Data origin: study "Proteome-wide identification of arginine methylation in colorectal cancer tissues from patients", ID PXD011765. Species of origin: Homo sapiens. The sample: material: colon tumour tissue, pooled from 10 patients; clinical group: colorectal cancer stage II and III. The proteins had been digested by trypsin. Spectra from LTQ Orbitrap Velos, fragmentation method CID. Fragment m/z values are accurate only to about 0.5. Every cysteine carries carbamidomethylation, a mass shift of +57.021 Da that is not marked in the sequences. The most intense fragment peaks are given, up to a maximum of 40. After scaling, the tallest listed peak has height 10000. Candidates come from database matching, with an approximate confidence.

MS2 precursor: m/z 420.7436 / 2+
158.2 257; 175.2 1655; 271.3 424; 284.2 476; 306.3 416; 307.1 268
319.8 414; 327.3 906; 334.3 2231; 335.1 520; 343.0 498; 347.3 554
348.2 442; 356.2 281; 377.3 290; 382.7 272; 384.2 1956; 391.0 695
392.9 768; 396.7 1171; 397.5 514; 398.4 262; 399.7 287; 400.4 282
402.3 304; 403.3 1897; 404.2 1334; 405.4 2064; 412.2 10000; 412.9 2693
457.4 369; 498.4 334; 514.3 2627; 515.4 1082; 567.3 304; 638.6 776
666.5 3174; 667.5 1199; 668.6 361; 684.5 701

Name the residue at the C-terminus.
R (arginine).

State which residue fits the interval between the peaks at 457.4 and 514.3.
Taking the difference yields 56.9, in agreement with glycine (G), residue mass 57.0.

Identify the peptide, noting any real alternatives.
VGR[Methyl]GGGPAR (confidence 95%)

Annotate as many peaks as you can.
| m/z | ion |
|---|---|
| 175.2 | y1+ +R |
| 400.4 | y4+ +GPA |
| 457.4 | y5+ +G |
| 514.3 | y6+ +G |
| 684.5 | y7+ +R[Methyl] |
| 327.3 | b3+ +VGR[Methyl] |
| 384.2 | b4+ +G |
| 498.4 | b6+ +GG |
| 666.5 | b8+ +PA |
| 158.2 | y1-NH3+ |
| 412.2 | precursor-H2O++ |
| 515.4 | y6+ isotope |
| 667.5 | b8+ isotope |

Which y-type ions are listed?
y1, y4, y5, y6 and y7.